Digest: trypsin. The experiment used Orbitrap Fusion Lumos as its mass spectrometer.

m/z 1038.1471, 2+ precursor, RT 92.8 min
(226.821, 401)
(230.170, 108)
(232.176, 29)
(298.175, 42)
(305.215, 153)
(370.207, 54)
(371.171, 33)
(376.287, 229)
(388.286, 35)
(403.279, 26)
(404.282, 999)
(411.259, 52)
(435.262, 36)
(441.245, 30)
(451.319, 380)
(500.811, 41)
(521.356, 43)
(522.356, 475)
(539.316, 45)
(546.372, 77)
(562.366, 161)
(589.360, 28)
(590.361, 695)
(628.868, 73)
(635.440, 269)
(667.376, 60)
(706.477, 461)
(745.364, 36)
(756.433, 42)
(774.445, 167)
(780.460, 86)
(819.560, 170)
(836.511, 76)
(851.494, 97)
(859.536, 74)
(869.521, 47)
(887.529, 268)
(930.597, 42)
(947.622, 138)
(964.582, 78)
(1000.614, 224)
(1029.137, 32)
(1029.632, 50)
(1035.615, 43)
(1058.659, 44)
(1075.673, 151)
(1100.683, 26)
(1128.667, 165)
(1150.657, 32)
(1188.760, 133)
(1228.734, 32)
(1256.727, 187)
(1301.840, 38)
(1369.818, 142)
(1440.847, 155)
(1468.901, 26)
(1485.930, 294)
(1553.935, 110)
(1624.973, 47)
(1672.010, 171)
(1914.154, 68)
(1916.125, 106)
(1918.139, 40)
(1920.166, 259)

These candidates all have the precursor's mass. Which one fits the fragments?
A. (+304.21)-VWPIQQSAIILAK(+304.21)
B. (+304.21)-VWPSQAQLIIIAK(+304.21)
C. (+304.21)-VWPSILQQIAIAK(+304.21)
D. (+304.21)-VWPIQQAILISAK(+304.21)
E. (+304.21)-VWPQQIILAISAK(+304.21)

(+304.21)-VWPSILQQIAIAK(+304.21), choice C.

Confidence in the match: confident, 99%
Annotation: internal-PSI = 298.18, cleaved tag = 305.22, internal-LQQ = 370.21, internal-WPS = 371.17, a(1) = 376.29, b(1) = 404.28, internal-PSIL = 411.26, internal-QQIA = 441.25, y(1) = 451.32, y(2) = 522.36, internal-PSILQ = 539.32, a(2) = 562.37, b(2) = 590.36, y(3) = 635.44, internal-PSILQQ = 667.38, y(4) = 706.48, b(4)-18 = 756.43, b(4) = 774.45, y(5) = 819.56, y(12)^2 = 836.51, a(5) = 859.54, b(5)-18 = 869.52, b(5) = 887.53, y(6)-17 = 930.60, y(6) = 947.62, b(6) = 1000.61, p-18^2 = 1029.14, p-17^2 = 1029.63, y(7)-17 = 1058.66, y(7) = 1075.67, a(7) = 1100.68, b(7) = 1128.67, y(8) = 1188.76, a(8) = 1228.73, b(8) = 1256.73, y(9) = 1301.84, b(9) = 1369.82, b(10) = 1440.85, y(11)-17 = 1468.90, y(11) = 1485.93, b(11) = 1553.94, b(12) = 1624.97, y(12) = 1672.01